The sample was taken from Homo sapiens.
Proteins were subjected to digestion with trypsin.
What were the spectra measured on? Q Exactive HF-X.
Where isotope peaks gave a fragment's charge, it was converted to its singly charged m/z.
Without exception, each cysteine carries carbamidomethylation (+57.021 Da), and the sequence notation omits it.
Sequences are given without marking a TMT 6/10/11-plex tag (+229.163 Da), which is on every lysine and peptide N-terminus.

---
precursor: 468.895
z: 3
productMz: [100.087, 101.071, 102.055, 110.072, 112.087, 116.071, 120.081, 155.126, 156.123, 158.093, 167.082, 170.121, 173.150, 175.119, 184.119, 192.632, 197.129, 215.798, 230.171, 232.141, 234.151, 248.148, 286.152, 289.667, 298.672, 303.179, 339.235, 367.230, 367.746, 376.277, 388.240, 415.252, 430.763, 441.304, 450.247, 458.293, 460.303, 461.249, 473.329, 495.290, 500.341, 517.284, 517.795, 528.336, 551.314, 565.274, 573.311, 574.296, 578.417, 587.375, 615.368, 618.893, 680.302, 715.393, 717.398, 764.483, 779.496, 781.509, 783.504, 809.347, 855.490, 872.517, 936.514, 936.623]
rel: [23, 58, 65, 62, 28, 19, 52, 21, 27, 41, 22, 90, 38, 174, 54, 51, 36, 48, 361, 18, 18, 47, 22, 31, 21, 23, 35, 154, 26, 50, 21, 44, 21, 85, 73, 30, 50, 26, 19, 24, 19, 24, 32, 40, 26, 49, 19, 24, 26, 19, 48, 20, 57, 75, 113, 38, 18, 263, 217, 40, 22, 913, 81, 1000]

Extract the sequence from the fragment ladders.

From precursor m/z 468.895 and charge 3+, the neutral mass comes to 1403.663 Da.

With water plus a proton (19.018) as the starting point, the y ladder from the C-terminus reads:
y1 175.119: +156.101 = R
y2 303.179: +128.060 = Q
y3 450.247: +147.068 = F
y4 565.274: +115.027 = D
y5 680.302: +115.028 = D
y6 809.347: +129.045 = E
Step from the final y ion to the whole peptide (MH+): 595.32 = a stretch of undetermined residues

The b ladder begins at 1.007 (a proton) and is read from the N-terminus:
b1 367.230: +366.223 = H with the terminal +229.16
b2 495.290: +128.060 = Q

Across the two ladders, b 495.290 to the complement of y 809.347: 101.04 = T

HQTEDDFQR matches; calculated mass 1403.663 Da.

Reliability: confident
Fragment annotation:
175.119 → y1
303.179 → y2
450.247 → y3
565.274 → y4
680.302 → y5
809.347 → y6
367.230 → b1
184.119 → b1^2
495.290 → b2
248.148 → b2^2
298.672 → b3^2
158.093 → y1-NH3
286.152 → y2-NH3
289.667 → b3-H2O^2
339.235 → a1
101.071 → imm(Q)
102.055 → imm(E)
110.072 → imm(H)
112.087 → imm(R-NH3)
120.081 → imm(F)
230.171 → tag ion